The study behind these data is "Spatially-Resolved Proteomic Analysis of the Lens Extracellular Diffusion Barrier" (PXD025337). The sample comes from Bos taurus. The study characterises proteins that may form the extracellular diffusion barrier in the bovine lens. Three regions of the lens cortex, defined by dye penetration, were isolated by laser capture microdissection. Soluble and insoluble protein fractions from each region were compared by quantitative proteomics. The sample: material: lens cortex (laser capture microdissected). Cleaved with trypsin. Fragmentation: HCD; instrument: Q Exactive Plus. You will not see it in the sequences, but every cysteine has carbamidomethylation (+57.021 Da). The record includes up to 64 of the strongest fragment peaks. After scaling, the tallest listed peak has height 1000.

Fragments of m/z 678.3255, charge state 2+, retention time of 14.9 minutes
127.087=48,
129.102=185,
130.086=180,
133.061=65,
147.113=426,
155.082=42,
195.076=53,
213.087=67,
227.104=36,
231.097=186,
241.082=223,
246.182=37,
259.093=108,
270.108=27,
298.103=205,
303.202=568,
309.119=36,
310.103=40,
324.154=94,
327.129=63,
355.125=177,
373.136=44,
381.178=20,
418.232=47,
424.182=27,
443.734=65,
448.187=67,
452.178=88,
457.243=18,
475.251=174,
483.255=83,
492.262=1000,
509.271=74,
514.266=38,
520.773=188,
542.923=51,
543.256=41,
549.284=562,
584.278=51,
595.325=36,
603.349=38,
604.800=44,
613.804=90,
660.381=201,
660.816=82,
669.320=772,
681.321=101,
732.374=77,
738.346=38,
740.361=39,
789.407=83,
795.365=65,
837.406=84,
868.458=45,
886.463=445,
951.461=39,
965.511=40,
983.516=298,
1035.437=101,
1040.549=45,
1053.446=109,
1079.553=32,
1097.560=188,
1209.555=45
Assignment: EEGGPPEGKGDGVK
Confidence in the match: high
Next best: none found
Modified residues: none | Elemental formula: C56H90N16O23 | Precursor error: -0.0 ppm | Explained intensity: 83% | Protein's organism: Bos taurus | Measured neutral mass: 1354.636 Da
Matched peaks: y10++ 492.26 | precursor-H2O++ 669.32 | y3+ 303.20 | y12++ 549.28 | y9+ 886.46 | y1+ 147.11 | y10+ 983.52 | b2-H2O+ 241.08 | b3-H2O+ 298.10 | y12+ 1097.56 | y11++ 520.77 | a2+ 231.10 | y1-H2O+ 129.10 | y1-NH3+ 130.09 | b4-H2O+ 355.13 | y5+ 475.25 | b11+ 1053.45 | b2+ 259.09 | b11-H2O+ 1035.44 | int(PPE) 324.15 | y13++ 613.80 | b5-H2O+ 452.18 | y10-H2O++ 483.26 | y8+ 789.41 | int(PPEGK) 509.27 | y9++ 443.73 | int(GP-CO) 127.09 | y4+ 418.23 | y9-H2O+ 868.46 | b4+ 373.14 | y13-H2O++ 604.80 | int(GP) 155.08 | y10-H2O+ 965.51 | y6+ 603.35 | y2+ 246.18 | int(PE) 227.10 | y12-H2O+ 1079.55 | int(GPPE) 381.18 | y5-H2O+ 457.24